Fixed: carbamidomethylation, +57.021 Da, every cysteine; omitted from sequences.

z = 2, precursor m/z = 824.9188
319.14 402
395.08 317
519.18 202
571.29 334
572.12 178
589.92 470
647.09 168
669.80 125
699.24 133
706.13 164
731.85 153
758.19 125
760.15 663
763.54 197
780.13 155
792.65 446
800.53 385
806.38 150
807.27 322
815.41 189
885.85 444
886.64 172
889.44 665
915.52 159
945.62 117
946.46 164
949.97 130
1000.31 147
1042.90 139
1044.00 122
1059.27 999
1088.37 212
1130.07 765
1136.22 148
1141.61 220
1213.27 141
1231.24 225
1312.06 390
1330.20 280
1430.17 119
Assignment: AM[Oxidation]EEIGLGEIATVSGR (0.99)
Monoisotopic mass: 1647.8138 Da
Explained intensity: 40%
Backbone bonds with an ion: 5 of 15
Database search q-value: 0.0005
Protein: 2,3-bisphosphoglycerate-independent phosphoglycerate mutase (gpmI, A0A2T5IN72)
Protein positions: 170-185
Taxon: Trichococcus patagoniensis
Observed mass: 1647.823 Da
Order not fixed by the main ion series: A1-G6, G8-A11, S14-R16
Identified fragments:
| m/z | ion |
|---|---|
| 319.14 | y3 |
| 519.18 | y5 |
| 889.44 | y9 |
| 647.09 | b6 |
| 760.15 | b7 |
| 1231.24 | b12 |
| 1330.20 | b13 |
| 780.13 | y15-H2O++ |
| 1213.27 | b12-H2O |
| 589.92 | b5 or y6 |
| 1059.27 | y11 or b10 |

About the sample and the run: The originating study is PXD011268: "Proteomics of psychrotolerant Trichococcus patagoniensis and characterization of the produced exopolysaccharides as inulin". The origin of the sample is Trichococcus patagoniensis. Sample conditions: strain: DSM 18806T; material: cells; treatment: growth at 30 °C; extract: French press lysate, in-gel tryptic digest; fraction: gel slice a. The peptides come from proteins digested with trypsin. Mass spectrometer LTQ Orbitrap, fragmentation CID. Fragment masses are of low resolution, good to about 0.5 m/z.